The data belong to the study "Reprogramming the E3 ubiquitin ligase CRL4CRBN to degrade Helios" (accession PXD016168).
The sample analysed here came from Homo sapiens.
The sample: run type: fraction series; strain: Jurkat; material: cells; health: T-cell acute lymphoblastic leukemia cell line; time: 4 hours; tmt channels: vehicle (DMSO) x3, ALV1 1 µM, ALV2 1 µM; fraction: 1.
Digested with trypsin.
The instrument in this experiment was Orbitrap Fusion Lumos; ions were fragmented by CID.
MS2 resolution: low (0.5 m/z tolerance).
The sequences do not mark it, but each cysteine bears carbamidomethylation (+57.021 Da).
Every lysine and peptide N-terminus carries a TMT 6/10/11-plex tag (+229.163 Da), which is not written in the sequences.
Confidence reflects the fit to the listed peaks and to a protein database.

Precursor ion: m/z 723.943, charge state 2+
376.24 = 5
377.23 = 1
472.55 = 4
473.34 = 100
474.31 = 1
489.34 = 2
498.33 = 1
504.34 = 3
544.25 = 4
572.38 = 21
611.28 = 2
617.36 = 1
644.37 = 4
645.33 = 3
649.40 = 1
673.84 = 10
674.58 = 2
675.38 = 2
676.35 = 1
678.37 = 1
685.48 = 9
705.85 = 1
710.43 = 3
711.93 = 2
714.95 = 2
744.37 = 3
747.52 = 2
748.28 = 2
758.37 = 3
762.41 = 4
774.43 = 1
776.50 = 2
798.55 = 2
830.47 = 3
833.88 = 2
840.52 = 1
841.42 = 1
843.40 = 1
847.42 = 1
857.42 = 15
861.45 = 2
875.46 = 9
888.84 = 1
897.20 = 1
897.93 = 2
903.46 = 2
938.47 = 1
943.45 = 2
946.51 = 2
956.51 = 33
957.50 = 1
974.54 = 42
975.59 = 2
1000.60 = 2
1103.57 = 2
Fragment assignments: 376.24 y1 +K; 473.34 y2 +P; 830.47 y5 +MIL; 974.54 b8; 956.51 b8-H2O; 714.95 p-H2O(2+); 377.23 y1 isotope; 474.31 y2 isotope; 957.50 b8-H2O isotope; 975.59 b8 isotope
Possible sequences:
#1 ASTAGMILPK - 0.95
Molecular formula: C59[13C]8H117N13[15N]2O17S | Calculated mass: 1445.8682 Da | Bonds covered: 3 of 9 | Protein: Motor neuron and pancreas homeobox protein 1 (MNX1, P50219) | Organism: Homo sapiens | Stretches of unproven order: A1-G5, M6-L8